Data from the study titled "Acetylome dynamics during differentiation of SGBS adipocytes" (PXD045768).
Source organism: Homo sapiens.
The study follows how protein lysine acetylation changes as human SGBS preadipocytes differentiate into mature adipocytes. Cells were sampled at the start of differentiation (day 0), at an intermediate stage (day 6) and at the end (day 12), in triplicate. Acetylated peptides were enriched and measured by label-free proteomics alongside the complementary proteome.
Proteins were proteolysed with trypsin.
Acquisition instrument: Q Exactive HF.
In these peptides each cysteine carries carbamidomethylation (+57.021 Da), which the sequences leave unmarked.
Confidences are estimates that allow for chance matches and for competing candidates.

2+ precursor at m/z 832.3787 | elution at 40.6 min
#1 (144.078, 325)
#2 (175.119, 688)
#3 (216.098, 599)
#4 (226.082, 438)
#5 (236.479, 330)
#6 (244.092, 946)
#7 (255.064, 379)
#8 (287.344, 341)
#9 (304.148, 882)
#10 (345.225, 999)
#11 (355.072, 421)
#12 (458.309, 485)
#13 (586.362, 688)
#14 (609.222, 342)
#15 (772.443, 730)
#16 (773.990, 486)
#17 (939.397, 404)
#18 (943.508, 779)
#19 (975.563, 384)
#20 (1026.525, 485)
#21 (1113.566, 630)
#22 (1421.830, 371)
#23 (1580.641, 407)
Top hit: NEDQSM(+15.99)GNWQIK(+42.01)R
Match confidence: 99%
Mods: oxidation on M6 and acetylation on K12; Chemical formula: C68H106N22O25S; Matched intensity: 51%; Protein: Prelamin-A/C (LMNA, P02545); Location: 459-471; Precursor neutral mass: 1662.743 Da; Termini: one end was not made by the enzyme; Stretches of unproven order: N1-E2, D3-M6, G7-N8
Interpreted peaks:
#1 (144.078, 325) ?
#2 (175.119, 688) y1
#3 (216.098, 599) a2
#4 (226.082, 438) b2-H2O
#5 (236.479, 330) ?
#6 (244.092, 946) b2
#7 (255.064, 379) ?
#8 (287.344, 341) ?
#9 (304.148, 882) ?
#10 (345.225, 999) y2
#11 (355.072, 421) ?
#12 (458.309, 485) y3
#13 (586.362, 688) y4
#14 (609.222, 342) ?
#15 (772.443, 730) y5
#16 (773.990, 486) ?
#17 (939.397, 404) ?
#18 (943.508, 779) y7
#19 (975.563, 384) ?
#20 (1026.525, 485) ?
#21 (1113.566, 630) ?
#22 (1421.830, 371) ?
#23 (1580.641, 407) ?